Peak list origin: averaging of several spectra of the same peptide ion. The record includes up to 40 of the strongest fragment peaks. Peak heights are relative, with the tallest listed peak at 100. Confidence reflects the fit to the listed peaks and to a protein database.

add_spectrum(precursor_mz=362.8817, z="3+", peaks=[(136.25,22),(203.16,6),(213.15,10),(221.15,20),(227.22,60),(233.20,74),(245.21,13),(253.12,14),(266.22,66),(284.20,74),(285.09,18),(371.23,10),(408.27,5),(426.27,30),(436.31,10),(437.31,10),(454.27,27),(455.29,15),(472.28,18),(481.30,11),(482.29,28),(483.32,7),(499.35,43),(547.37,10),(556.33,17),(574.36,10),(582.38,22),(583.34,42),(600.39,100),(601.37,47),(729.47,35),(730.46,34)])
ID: IIIFTTNHK (confident)
Formula: C51H83N13O13
Calculated monoisotopic mass: 1085.6233 Da
Matched intensity: 50%
Cleavages seen: 4 of 8
Fragment annotation:
* 600.39 = y5
* 284.20 = y2
* 266.22 = y2-H2O
* 227.22 = b2
* 601.37 = y5 isotope
* 499.35 = y4
* 482.29 = y4-NH3
* 582.38 = y5-H2O
* 481.30 = y4-H2O
* 483.32 = y4-NH3 isotope

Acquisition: organism=Zea mays. Frag. method: HCD. Fragments were measured at unit resolution, so match them within 0.5 m/z.